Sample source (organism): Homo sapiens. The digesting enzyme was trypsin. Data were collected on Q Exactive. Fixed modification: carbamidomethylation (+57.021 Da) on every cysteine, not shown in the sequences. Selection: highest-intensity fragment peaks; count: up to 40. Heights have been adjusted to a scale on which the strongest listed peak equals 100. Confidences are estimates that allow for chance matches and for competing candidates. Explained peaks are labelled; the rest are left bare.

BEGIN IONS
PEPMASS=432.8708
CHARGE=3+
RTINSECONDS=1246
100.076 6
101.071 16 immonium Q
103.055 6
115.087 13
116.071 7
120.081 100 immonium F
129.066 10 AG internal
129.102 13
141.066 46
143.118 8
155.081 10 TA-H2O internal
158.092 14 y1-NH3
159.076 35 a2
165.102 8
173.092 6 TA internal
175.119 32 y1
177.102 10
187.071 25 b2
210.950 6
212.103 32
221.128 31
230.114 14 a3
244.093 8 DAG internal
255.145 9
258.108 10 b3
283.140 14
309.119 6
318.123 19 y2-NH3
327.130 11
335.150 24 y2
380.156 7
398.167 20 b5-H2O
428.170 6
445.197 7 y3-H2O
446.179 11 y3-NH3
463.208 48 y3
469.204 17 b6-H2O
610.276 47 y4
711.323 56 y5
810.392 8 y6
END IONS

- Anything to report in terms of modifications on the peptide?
  No reportable modification.

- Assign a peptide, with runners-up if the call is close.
  ADAGTAVTFQCR, probability 0.99